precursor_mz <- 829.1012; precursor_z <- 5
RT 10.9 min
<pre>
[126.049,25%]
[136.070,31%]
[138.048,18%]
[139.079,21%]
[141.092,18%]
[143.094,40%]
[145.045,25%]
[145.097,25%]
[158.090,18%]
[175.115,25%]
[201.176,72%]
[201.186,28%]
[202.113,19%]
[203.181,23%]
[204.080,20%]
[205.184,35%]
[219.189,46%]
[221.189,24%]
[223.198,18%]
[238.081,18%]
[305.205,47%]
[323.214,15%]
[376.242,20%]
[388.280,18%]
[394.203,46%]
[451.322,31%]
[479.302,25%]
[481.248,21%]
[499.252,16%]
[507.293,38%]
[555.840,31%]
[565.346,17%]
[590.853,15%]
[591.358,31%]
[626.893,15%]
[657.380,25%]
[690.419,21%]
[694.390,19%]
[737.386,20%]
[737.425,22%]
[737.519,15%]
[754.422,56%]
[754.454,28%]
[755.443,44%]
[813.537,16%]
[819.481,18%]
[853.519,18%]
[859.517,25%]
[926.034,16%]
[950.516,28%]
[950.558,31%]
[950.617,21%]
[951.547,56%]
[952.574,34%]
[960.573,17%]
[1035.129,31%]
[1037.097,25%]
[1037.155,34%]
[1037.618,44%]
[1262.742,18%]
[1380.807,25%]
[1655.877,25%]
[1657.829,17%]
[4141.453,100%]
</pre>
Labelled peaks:
m/z 657.380: y6+
m/z 754.422: y7+ +P
m/z 950.558: y9+ +PV
m/z 1037.097: y17++
m/z 737.519: b1+ +(+304.21)-K(+304.21)
m/z 555.840: b6++
m/z 591.358: b7++ +A
m/z 1380.807: b9+ +AQ
m/z 1035.129: b12++ +QQK(+304.21)
m/z 690.419: b12+++
m/z 158.090: y1-NH3+
m/z 737.386: y7-NH3+
m/z 4141.453: prec+
Ranked matches:
1. (+304.21)-K(+304.21)GSASAAAQQQK(+304.21)PPAQLPSK(+304.21)PVPPSQAVR (90%)
PTMs: an iTRAQ 8-plex tag on the N-terminus, an iTRAQ 8-plex tag on K1, an iTRAQ 8-plex tag on K12 and an iTRAQ 8-plex tag on K20 | Formula: C155[13C]28H310N52[15N]4O51 | Calculated monoisotopic mass: 4140.4206 Da | Mass error: +11.8 ppm | Matched intensity: 24% | Cleavages seen: 8 of 28 | Source protein: Hyaluronan/mRNA-binding protein domain-containing protein (Ahy_B09g095376, A0A444XDN9) | Precursor neutral mass: 4140.470 Da

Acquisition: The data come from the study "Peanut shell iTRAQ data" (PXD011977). The sample was taken from Arachis hypogaea. The sample: run type: fraction series; material: shell; extract: high-pH reversed-phase peptide fraction; itraq channels: mixed treatment conditions. The enzyme used for digestion was trypsin. The mass spectrometer used for acquisition was TripleTOF 5600.